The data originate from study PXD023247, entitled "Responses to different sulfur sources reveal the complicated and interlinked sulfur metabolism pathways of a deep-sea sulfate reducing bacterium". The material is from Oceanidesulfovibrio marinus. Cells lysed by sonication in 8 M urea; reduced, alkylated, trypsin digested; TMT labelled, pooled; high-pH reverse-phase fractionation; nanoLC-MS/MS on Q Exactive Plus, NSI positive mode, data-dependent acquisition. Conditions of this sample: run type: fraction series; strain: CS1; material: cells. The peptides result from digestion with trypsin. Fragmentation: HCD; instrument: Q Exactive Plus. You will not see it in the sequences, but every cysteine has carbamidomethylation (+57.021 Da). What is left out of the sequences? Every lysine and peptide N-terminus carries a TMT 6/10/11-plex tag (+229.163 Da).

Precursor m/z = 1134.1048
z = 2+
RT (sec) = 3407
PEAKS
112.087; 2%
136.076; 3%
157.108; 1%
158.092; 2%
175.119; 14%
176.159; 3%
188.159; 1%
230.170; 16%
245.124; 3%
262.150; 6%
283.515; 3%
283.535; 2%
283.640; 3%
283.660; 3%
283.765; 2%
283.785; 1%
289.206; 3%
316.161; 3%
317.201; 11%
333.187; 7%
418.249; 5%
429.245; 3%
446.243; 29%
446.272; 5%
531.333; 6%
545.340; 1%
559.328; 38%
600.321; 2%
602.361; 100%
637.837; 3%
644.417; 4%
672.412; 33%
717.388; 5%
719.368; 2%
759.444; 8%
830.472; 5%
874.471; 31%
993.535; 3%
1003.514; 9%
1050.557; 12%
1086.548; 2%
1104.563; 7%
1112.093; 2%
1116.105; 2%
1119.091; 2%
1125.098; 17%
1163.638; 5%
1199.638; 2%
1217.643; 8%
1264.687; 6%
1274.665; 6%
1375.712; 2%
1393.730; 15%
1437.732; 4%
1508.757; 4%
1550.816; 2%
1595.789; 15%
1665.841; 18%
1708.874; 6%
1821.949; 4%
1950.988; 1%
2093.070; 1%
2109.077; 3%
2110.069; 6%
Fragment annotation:
ion	m/z
y1 +R	175.12
y2 +S	262.15
y3 +A	333.19
y4 +L	446.27
y5 +V	545.34
y6 +G	602.36
y7 +D	717.39
y8 +L	830.47
y9 +Y	993.54
y10 +G	1050.56
y11 +L	1163.64
y12 +T	1264.69
y13 +E	1393.73
y14 +D	1508.76
y15 +S	1595.79
y16 +I	1708.87
y18 +EL	1950.99
b1 +S	317.20
b2 +E	446.24
b3 +L	559.33
b4 +I	672.41
b5 +S	759.44
b6 +D	874.47
b7 +E	1003.51
b8 +T	1104.56
b9 +L	1217.64
b10 +G	1274.67
b11 +Y	1437.73
b12 +L	1550.82
b13 +D	1665.84
b18	2093.07
y1-H2O	157.11
y1-NH3	158.09
y2-NH3	245.12
y3-NH3	316.16
y4-NH3	429.25
y13-H2O	1375.71
b8-H2O	1086.55
b9-H2O	1199.64
a1	289.21
a2	418.25
a3	531.33
a4	644.42
p-H2O^2+	1125.10
imm R-NH3	112.09
imm Y	136.08
tag ion	230.17
Rank 1: SELISDETLGYLDGVLASR (99%)
Mods: only the fixed ones; Molecular formula: C96[13C]4H164N23[15N]O35; Error: +2.4 ppm; Explained intensity: 92%; Bonds covered: 18 of 18; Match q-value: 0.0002; Measured neutral mass: 2266.195 Da; Order not shown by the fragments: none